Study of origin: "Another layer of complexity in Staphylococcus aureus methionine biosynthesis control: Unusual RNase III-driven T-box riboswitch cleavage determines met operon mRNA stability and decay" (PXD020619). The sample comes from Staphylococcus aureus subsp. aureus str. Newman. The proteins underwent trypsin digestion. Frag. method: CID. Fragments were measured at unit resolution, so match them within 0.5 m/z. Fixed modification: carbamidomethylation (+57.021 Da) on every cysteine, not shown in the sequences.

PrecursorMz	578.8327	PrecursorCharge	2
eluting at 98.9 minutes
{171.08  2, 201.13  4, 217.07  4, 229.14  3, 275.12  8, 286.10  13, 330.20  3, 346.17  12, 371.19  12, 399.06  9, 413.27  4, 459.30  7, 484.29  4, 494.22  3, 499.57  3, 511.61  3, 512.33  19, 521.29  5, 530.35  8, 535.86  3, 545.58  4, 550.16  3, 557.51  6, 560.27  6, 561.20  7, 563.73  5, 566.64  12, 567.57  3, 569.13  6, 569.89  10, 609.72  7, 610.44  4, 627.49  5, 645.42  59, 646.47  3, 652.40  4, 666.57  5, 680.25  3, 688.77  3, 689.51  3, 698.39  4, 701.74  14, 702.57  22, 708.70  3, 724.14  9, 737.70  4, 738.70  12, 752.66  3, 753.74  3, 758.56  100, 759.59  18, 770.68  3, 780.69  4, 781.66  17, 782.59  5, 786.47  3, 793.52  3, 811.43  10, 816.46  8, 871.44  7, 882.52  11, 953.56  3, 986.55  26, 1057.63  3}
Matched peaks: no assignments
Rank 1: unassigned
Precursor neutral mass: 1155.651 Da